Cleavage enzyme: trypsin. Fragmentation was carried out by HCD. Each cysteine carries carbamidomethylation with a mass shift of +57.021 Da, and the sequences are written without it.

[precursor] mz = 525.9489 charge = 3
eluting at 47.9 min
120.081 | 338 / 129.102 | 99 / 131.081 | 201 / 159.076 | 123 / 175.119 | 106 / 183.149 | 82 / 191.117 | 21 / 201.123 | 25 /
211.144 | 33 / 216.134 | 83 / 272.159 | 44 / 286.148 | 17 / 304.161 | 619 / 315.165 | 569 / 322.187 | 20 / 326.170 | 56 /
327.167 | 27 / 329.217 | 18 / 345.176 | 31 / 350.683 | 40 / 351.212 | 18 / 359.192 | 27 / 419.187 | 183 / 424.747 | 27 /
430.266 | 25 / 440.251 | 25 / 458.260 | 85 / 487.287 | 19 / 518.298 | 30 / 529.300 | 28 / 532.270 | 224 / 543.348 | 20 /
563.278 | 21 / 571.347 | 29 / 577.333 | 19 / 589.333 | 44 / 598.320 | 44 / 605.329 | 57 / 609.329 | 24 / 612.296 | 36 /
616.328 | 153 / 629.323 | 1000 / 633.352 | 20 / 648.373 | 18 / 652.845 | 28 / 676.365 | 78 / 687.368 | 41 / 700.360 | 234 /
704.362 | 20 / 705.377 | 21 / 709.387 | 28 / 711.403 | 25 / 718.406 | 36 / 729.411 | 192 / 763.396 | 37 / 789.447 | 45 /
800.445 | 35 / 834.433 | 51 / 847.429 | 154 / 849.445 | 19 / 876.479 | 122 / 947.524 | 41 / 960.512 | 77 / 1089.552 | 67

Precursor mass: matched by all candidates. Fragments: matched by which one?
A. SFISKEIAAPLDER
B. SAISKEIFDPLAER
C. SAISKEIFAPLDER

C

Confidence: 99%
Identified fragments: imm(F) at 120.081, a2+ at 131.081, b2+ at 159.076, y1+ at 175.119, internal PL-CO at 183.149, internal IS at 201.123, internal PL at 211.144, internal SK at 216.134, b3+ at 272.159, y2-H2O+ at 286.148, y2+ at 304.161, y5++ at 315.165, internal PLD at 326.170, internal SKE-H2O at 327.167, internal ISK at 329.217, internal SKE at 345.176, y6++ at 350.683, b4+ at 359.192, y3+ at 419.187, internal ISKE at 458.260, b5+ at 487.287, internal KEIF at 518.298, y4+ at 532.270, b6-H2O+ at 598.320, y10++ at 609.329, y5-NH3+ at 612.296, b6+ at 616.328, y5+ at 629.323, y11++ at 652.845, y6+ at 700.360, y12++ at 709.387, b7-H2O+ at 711.403, b7+ at 729.411, y7+ at 847.429, b8+ at 876.479, b9+ at 947.524, y8+ at 960.512, y9+ at 1089.552